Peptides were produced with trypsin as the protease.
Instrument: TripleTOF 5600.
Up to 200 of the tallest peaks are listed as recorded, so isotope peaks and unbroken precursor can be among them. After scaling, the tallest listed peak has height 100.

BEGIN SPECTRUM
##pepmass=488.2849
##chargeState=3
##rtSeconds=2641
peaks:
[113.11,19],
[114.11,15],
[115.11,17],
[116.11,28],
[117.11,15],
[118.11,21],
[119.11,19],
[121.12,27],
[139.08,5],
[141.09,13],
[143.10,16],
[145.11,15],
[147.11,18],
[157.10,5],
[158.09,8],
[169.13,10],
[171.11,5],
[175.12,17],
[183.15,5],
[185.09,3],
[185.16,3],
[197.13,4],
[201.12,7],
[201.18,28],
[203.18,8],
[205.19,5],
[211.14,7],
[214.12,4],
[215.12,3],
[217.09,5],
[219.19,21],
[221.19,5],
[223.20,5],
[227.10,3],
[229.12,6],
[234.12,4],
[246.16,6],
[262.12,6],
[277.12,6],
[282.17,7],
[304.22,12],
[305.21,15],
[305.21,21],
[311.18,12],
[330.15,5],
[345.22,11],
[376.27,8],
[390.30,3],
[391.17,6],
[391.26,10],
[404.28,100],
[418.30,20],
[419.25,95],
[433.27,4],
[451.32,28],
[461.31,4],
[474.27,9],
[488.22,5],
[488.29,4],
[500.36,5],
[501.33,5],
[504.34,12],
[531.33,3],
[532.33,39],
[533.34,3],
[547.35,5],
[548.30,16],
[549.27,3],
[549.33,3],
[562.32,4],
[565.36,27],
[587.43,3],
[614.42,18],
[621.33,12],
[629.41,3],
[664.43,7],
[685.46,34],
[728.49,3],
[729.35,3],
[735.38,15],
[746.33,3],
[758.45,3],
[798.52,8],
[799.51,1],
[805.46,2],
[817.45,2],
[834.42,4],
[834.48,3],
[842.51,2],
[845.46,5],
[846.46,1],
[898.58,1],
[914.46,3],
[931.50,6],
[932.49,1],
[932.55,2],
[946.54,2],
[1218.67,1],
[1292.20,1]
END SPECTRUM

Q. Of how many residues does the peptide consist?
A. 10 amino acid residues.

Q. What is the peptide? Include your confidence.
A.
* (itraq8)-NLPVNFEVAR	0.99

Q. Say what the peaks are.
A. 419.25 = b1 | 532.33 = b2 | 116.11 = reporter | 121.12 = reporter | 305.21 = intact tag | 118.11 = reporter | 119.11 = reporter | 113.11 = reporter | 175.12 = y1 | 115.11 = reporter | 735.38 = y6 | 114.11 = reporter | 117.11 = reporter | 504.34 = a2 | 311.18 = y5^2+ | 621.33 = y5 | 345.22 = y3 | 391.26 = a1 | 474.27 = y4 | 229.12 = y4-NH3^2+ | 246.16 = y2 | 931.50 = y8 | 629.41 = b3 | 533.34 = b2 isotope | 914.46 = y8-NH3 | 842.51 = b5

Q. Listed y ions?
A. y1, y2, y3, y4, y5, y6 and y8.

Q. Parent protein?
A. Double-stranded RNA-binding protein Staufen homolog 1 (STAU1, O95793), residues 197 to 206.

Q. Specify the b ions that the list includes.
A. b1, b2, b3 and b5.

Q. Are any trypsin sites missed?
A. There are none.